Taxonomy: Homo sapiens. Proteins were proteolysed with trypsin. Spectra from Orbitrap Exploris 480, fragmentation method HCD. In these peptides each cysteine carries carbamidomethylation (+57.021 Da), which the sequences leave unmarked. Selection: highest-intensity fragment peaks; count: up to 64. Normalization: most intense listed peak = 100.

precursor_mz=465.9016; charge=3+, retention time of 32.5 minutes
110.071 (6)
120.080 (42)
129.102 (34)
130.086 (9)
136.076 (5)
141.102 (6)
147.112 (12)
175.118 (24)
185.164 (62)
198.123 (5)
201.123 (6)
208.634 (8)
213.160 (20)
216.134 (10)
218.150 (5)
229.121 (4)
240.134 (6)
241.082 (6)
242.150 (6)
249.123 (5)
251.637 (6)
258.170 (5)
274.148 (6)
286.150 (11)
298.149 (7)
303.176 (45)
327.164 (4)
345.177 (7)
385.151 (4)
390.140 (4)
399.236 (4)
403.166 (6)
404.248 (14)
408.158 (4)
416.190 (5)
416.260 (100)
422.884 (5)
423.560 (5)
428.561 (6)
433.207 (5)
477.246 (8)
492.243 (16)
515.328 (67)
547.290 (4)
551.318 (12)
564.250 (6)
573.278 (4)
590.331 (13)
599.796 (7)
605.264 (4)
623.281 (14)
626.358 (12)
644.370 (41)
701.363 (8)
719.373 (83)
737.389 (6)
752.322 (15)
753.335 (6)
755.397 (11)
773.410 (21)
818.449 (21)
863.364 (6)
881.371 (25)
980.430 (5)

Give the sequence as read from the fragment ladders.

The precursor appears at m/z 465.9016 with charge 3+; its neutral mass is 1394.683 Da.

y ions, from the C-terminus, starting at water plus a proton (19.018):
y1 175.118: +156.100 = R
y2 303.176: +128.058 = Q
y3 416.260: +113.084 = L/I
y4 515.328: +99.068 = V
y5 644.370: +129.042 = E
y6 773.410: +129.040 = E
From the last y ion up to MH+: 622.28 = a gap that this step does not resolve

Reading from the N-terminal end, the b series starts at a proton (1.007):
b2 216.134: +215.127 = tentatively K + S, order unknown
b3 345.177: +129.043 = E
b4 492.243: +147.066 = F
b5 623.281: +131.038 = M
b6 752.322: +129.041 = E
b7 881.371: +129.049 = E
b8 980.430: +99.059 = V
MH+ minus water minus the last b ion: 397.25 = a gap that this step does not resolve

Partial sequence: {215.127}EFMEEVLQR. Read L as L or I.

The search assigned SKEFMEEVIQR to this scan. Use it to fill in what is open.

SK accounts for the 215.127 gap (calc. 215.127).
Total: 1394.686 Da calculated, 1394.683 Da from the precursor.

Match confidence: 0.98
Ions assigned:
  175.118 y1
  303.176 y2
  416.260 y3
  208.634 y3²⁺
  515.328 y4
  258.170 y4²⁺
  644.370 y5
  773.410 y6
  216.134 b2
  345.177 b3
  492.243 b4
  623.281 b5
  752.322 b6
  881.371 b7
  980.430 b8
  286.150 y2-NH3
  399.236 y3-NH3
  626.358 y5-H2O
  755.397 y6-H2O
  198.123 b2-H2O
  327.164 b3-H2O
  863.364 b7-H2O
  185.164 internal VI-CO
  213.160 internal VI
  242.150 internal IQ
  408.158 internal EFM
  120.080 imm. F